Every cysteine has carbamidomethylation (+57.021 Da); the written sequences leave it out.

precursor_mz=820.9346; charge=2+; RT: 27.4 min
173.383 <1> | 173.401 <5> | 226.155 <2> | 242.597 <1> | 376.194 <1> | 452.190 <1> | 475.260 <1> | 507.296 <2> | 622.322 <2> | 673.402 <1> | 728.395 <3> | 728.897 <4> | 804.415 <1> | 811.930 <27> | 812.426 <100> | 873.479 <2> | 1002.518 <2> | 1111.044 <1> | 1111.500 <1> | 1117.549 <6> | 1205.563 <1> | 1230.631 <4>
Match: QGPKLDEAEVVVSGGR
Probability correct: 0.99
Modified residues: none | Explained intensity: 92% | Bond coverage: 8 of 15 | Neutral mass: 1639.855 Da | Order not shown by the fragments: Q1-G2, P3-K4, A8-E9, S13-R16
Assigned peaks:
812.426	prec-NH3 2+
811.930	prec-H2O 2+
1117.549	y11
1230.631	y12
728.897	y14 2+ isotope
728.395	y14 2+
1002.518	y10
226.155	int(PK)
873.479	y9
507.296	b5-NH3
622.322	b6-NH3
673.402	y7
376.194	y4
475.260	y5

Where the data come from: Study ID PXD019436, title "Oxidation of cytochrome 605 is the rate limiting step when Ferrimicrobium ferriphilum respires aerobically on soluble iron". Organism: Ferrimicrobium acidiphilum DSM 19497. The sample: run type: fraction series; strain: DSM 19497; material: cells; fraction: basic reverse phase fraction 05. Enzyme: trypsin. Tandem mass spectra were obtained on Orbitrap Fusion by means of HCD fragmentation.